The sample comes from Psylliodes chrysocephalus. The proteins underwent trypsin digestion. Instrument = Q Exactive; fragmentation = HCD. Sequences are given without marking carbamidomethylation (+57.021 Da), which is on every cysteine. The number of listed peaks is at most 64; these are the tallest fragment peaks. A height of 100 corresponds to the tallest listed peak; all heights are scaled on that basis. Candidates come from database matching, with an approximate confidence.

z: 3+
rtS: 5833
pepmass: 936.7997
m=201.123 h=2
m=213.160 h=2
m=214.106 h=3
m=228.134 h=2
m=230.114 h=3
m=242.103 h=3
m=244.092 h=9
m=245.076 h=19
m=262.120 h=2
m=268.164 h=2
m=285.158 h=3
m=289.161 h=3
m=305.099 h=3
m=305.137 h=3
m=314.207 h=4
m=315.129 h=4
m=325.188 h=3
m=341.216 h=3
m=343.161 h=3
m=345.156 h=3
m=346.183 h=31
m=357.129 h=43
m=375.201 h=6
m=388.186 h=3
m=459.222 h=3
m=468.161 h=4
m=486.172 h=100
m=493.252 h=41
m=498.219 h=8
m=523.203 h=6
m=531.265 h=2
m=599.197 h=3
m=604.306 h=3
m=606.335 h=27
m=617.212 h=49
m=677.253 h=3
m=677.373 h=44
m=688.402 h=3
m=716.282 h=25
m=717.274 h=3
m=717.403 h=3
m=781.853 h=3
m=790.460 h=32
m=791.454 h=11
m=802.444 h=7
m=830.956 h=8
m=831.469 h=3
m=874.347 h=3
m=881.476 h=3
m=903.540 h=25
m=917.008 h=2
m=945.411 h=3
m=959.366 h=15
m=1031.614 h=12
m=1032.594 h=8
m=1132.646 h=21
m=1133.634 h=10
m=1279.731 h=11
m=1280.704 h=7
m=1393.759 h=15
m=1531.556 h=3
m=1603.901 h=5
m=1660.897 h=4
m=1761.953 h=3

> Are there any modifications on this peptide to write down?
Yes, list oxidation on M5.

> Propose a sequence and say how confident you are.
ELDEM[+15.9949]VNEATGPINFTQLLALFGNR (very high, 99%)

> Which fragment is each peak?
{"289.161": "y2 +NR", "346.183": "y3 +G", "493.252": "y4 +F", "606.335": "y5 +L", "677.373": "y6 +A", "790.460": "y7 +L", "903.540": "y8 +L", "1031.614": "y9 +Q", "1132.646": "y10 +T", "1279.731": "y11 +F", "1393.759": "y12 +N", "1603.901": "y14 +PI", "802.444": "y14²⁺", "1660.897": "y15 +G", "830.956": "y15²⁺", "1761.953": "y16 +T", "881.476": "y16²⁺", "917.008": "y17²⁺ +A", "959.366": "b8-NH3", "228.134": "internal IN", "230.114": "internal TQ", "244.092": "internal NE", "245.076": "internal DE", "262.120": "internal NF", "268.164": "internal GPI", "315.129": "internal NEA", "325.188": "internal PIN", "343.161": "internal VNE", "375.201": "internal INF"}